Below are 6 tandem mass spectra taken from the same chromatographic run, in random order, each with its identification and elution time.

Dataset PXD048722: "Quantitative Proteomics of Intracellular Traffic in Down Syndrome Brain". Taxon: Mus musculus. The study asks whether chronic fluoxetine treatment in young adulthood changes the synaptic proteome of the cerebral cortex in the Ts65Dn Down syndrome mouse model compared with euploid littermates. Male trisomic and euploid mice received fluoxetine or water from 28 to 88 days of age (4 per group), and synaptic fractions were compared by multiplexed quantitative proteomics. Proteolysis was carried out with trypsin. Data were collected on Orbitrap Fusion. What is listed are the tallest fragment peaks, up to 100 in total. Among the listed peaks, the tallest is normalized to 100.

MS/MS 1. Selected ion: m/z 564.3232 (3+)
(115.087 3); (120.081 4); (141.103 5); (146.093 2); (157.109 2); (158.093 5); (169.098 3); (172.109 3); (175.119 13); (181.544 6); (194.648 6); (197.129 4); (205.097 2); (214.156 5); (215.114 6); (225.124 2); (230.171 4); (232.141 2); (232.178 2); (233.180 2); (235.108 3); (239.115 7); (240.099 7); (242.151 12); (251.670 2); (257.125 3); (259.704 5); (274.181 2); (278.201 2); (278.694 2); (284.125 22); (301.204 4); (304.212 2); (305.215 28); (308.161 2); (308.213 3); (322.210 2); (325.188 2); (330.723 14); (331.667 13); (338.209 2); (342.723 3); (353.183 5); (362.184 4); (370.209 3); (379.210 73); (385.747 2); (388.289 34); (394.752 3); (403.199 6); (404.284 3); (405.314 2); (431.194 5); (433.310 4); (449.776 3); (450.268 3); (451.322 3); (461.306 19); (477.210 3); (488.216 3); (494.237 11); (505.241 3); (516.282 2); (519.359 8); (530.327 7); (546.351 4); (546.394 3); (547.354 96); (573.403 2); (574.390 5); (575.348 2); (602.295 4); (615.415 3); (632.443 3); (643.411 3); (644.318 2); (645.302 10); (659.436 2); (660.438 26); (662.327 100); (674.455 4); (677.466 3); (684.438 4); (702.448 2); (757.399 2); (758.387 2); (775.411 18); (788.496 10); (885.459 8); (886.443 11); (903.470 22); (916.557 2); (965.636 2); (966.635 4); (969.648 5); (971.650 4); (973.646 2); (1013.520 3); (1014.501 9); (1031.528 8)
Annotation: 175.119 = y1 +R; 232.141 = y2 +G; 379.210 = y3 +F; 494.237 = y4 +D; 662.327 = y6 +PA; 331.667 = y6^2; 775.411 = y7 +L; 903.470 = y8 +Q; 1031.528 = y9 +Q; 547.354 = b2 +NK[TMTpro]; 274.181 = b2^2; 660.438 = b3 +L; 330.723 = b3^2; 788.496 = b4 +Q; 394.752 = b4^2; 916.557 = b5 +Q; 157.109 = y1-18; 158.093 = y1-17; 215.114 = y2-17; 362.184 = y3-17; 477.210 = y4-17; 644.318 = y6-18; 645.302 = y6-17; 757.399 = y7-18; 758.387 = y7-17; 885.459 = y8-18; 886.443 = y8-17; 1013.520 = y9-18; 1014.501 = y9-17; 530.327 = b2-17; 643.411 = b3-17; 322.210 = b3-17^2; 385.747 = b4-18^2; 449.776 = b5-18^2; 450.268 = b5-17^2; 519.359 = a2; 632.443 = a3; 141.103 = internal PA-28; 169.098 = internal PA; 205.097 = internal FG; 214.156 = internal LQ-28; 242.151 = internal LQ; 257.125 = internal QQ; 284.125 = internal PAD; 370.209 = internal LQQ; 431.194 = internal PADF; 488.216 = internal PADFG; 546.394 = internal K[TMTpro]L; 674.455 = internal K[TMTpro]LQ; 120.081 = immonium F; 305.215 = whole tag
Best match: NK[TMTpro]LQQLPADFGR 0.98
Retention time: 102.9 min

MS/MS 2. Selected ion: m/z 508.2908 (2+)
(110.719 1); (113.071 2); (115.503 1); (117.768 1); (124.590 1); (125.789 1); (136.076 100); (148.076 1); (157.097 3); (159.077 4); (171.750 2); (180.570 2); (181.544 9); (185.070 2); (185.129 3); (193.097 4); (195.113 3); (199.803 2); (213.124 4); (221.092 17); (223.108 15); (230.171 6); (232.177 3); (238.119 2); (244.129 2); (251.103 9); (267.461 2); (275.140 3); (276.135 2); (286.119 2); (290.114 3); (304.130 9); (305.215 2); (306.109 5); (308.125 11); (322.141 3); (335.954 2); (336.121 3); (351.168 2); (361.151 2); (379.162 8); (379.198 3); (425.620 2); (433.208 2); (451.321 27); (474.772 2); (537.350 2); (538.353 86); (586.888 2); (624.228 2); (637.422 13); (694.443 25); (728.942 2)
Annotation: 451.321 = y1 +K[TMTpro]; 538.353 = y2 +S; 637.422 = y3 +V; 694.443 = y4 +G; 159.077 = b2 +AS; 322.141 = b3 +Y; 379.162 = b4 +G; 304.130 = b3-18; 361.151 = b4-18; 351.168 = a4; 157.097 = internal GV; 193.097 = internal YG-28; 221.092 = internal YG; 223.108 = internal SY-28; 244.129 = internal GVS; 251.103 = internal SY; 290.114 = internal SYG-18; 308.125 = internal SYG; 136.076 = immonium Y; 305.215 = whole tag
Best match: ASYGVSK[TMTpro] 0.95
Retention time: 42.9 min

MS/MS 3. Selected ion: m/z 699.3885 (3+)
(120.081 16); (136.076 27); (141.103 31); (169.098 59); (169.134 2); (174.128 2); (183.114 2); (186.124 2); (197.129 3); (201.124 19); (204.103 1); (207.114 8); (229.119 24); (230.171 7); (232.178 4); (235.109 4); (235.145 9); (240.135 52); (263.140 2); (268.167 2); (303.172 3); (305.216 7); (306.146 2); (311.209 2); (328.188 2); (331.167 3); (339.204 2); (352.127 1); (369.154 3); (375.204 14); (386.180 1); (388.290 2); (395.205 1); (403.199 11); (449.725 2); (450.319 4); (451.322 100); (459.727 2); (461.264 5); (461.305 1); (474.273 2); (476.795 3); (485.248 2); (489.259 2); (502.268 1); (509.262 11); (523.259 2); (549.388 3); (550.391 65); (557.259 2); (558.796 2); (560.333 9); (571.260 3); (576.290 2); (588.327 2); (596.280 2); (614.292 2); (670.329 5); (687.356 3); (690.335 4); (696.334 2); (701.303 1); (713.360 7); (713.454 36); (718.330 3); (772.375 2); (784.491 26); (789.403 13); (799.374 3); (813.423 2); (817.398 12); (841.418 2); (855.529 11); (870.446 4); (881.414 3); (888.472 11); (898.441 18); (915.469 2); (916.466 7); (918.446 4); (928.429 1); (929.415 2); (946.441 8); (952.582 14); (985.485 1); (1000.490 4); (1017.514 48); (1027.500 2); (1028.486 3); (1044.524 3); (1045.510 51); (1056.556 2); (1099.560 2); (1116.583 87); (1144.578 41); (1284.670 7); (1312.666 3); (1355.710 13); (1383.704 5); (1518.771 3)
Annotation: 451.322 = y1 +K[TMTpro]; 550.391 = y2 +V; 713.454 = y3 +Y; 784.491 = y4 +A; 855.529 = y5 +A; 952.582 = y6 +P; 476.795 = y6^2; 229.119 = b2 +VE; 328.188 = b3 +V; 557.259 = b5 +ND; 713.360 = b6 +R; 841.418 = b7 +Q; 898.441 = b8 +G; 449.725 = b8^2; 1045.510 = b9 +F; 523.259 = b9^2; 1144.578 = b10 +V; 1312.666 = b12 +PA; 1383.704 = b13 +A; 696.334 = b6-17; 881.414 = b8-17; 1027.500 = b9-18; 1028.486 = b9-17; 201.124 = a2; 813.423 = a7; 870.446 = a8; 1017.514 = a9; 1116.583 = a10; 1284.670 = a12; 1355.710 = a13; 141.103 = internal PA-28; 169.098 = internal PA; 169.134 = internal VP-28; 197.129 = internal VP; 207.114 = internal AY-28; 235.109 = internal AY; 235.145 = internal YV-28; 240.135 = internal PAA; 263.140 = internal YV; 268.167 = internal VPA; 306.146 = internal AAY; 339.204 = internal VPAA; 386.180 = internal NDR; 403.199 = internal PAAY; 485.248 = internal VNDR; 489.259 = internal RQGF; 502.268 = internal PAAYV; 120.081 = immonium F; 136.076 = immonium Y; 305.216 = whole tag
Best match: VEVNDRQGFVPAAYVK[TMTpro] 0.99
Retention time: 111.4 min

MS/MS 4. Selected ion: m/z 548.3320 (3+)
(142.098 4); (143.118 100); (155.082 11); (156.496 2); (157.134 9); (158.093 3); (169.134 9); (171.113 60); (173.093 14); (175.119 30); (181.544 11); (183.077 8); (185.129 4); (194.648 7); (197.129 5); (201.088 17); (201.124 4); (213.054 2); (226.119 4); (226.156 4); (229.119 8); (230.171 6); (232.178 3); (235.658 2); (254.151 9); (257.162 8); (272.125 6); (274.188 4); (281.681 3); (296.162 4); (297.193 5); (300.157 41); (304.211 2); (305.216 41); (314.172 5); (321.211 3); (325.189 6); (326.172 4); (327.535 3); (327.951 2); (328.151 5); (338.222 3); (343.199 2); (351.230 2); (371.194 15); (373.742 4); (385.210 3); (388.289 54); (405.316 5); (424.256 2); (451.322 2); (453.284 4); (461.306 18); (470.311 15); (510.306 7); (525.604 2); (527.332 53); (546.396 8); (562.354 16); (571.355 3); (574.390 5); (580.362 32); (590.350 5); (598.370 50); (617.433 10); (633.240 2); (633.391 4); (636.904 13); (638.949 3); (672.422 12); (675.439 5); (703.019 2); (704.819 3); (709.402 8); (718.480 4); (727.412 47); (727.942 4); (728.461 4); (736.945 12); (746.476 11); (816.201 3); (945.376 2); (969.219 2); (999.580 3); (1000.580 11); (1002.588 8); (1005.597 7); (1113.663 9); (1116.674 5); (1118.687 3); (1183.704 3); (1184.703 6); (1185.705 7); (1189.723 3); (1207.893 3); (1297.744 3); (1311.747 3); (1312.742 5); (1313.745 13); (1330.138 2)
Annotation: 175.119 = y1 +R; 274.188 = y2 +V; 470.311 = y4 +PV; 235.658 = y4^2; 527.332 = y5 +G; 598.370 = y6 +A; 727.412 = y7 +E; 580.362 = y8^2 +K[TMTpro]; 636.904 = y9^2 +L; 672.422 = y10^2 +A; 736.945 = y11^2 +E; 171.113 = b2 +AV; 300.157 = b3 +E; 371.194 = b4 +A; 158.093 = y1-17; 257.162 = y2-17; 453.284 = y4-17; 510.306 = y5-17; 709.402 = y7-18; 571.355 = y8-18^2; 727.942 = y11-18^2; 143.118 = a2; 343.199 = a4; 155.082 = internal GP; 157.134 = internal AL-28; 169.134 = internal PV-28; 173.093 = internal EA-28; 183.077 = internal EA-18; 185.129 = internal AL; 197.129 = internal PV; 201.088 = internal EA; 201.124 = internal VE-28; 226.119 = internal AGP; 229.119 = internal VE; 254.151 = internal GPV; 296.162 = internal EAL-18; 314.172 = internal EAL; 325.189 = internal AGPV; 546.396 = internal LK[TMTpro]; 562.354 = internal K[TMTpro]E; 617.433 = internal ALK[TMTpro]; 633.391 = internal K[TMTpro]EA; 675.439 = internal LK[TMTpro]E; 746.476 = internal EALK[TMTpro]; 305.216 = whole tag
Best match: AVEALK[TMTpro]EAGPVVR 0.99
Retention time: 80.8 min

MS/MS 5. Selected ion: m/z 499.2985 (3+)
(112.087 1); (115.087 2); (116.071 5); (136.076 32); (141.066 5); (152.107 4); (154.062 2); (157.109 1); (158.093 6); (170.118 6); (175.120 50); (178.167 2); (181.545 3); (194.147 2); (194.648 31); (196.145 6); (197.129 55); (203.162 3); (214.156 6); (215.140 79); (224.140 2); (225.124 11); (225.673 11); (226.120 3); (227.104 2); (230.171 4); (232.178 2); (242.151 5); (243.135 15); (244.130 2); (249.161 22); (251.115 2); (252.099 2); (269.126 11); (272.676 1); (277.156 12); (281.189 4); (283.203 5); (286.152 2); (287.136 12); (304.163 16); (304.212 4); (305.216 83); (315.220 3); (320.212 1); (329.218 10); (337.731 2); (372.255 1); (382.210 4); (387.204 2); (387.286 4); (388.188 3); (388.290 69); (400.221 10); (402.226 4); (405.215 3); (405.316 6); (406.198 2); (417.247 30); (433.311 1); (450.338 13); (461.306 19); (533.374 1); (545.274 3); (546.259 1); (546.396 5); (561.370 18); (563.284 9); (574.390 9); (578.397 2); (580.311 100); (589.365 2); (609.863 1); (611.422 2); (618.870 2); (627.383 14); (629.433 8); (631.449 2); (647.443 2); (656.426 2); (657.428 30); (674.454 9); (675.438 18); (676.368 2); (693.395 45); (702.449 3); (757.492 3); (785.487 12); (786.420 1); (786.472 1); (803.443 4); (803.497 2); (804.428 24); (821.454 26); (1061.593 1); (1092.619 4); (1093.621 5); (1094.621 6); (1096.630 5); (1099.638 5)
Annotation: 175.120 = y1 +R; 304.163 = y2 +E; 417.247 = y3 +L; 580.311 = y4 +Y; 693.395 = y5 +L; 821.454 = y6 +Q; 627.383 = y7^2 +K[TMTpro]; 243.135 = b2 +EL; 675.438 = b3 +K[TMTpro]; 803.497 = b4 +Q; 157.109 = y1-18; 158.093 = y1-17; 286.152 = y2-18; 287.136 = y2-17; 400.221 = y3-17; 563.284 = y4-17; 676.368 = y5-17; 803.443 = y6-18; 804.428 = y6-17; 402.226 = y6-18^2; 618.870 = y7-17^2; 225.124 = b2-18; 657.428 = b3-18; 329.218 = b3-18^2; 785.487 = b4-18; 786.472 = b4-17; 215.140 = a2; 647.443 = a3; 214.156 = internal QL-28; 242.151 = internal QL; 249.161 = internal LY-28; 277.156 = internal LY; 388.188 = internal YLE-18; 405.215 = internal QLY; 406.198 = internal YLE; 533.374 = internal K[TMTpro]Q-28; 546.396 = internal LK[TMTpro]; 561.370 = internal K[TMTpro]Q; 674.454 = internal LK[TMTpro]Q; 112.087 = immonium R-17; 136.076 = immonium Y; 305.216 = whole tag
Best match: ELK[TMTpro]QLYLER 0.99
Retention time: 90.3 min

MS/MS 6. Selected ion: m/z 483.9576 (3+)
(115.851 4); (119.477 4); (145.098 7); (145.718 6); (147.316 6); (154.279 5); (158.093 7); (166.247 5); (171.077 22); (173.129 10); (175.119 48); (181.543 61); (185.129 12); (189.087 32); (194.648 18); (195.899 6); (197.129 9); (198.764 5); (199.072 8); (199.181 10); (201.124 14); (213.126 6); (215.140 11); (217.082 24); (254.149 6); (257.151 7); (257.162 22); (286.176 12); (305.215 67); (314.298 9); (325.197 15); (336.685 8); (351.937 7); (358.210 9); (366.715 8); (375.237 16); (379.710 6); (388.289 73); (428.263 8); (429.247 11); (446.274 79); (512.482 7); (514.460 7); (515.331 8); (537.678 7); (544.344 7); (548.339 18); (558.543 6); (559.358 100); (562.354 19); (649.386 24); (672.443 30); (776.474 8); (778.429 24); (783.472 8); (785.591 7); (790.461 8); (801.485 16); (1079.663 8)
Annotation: 175.119 = y1 +R; 375.237 = y3 +TV; 446.274 = y4 +A; 559.358 = y5 +I; 672.443 = y6 +L; 801.485 = y7 +E; 217.082 = b2 +TD; 649.386 = b3 +K[TMTpro]; 325.197 = b3^2; 778.429 = b4 +E; 158.093 = y1-17; 257.162 = y2-17; 358.210 = y3-17; 428.263 = y4-18; 429.247 = y4-17; 783.472 = y7-18; 199.072 = b2-18; 189.087 = a2; 173.129 = internal TV-28; 185.129 = internal IA; 201.124 = internal TV; 286.176 = internal IAT; 544.344 = internal K[TMTpro]E-18; 548.339 = internal DK[TMTpro]; 562.354 = internal K[TMTpro]E; 790.461 = internal DK[TMTpro]EL; 305.215 = whole tag
Best match: TDK[TMTpro]ELIATVR 0.99
Retention time: 77.2 min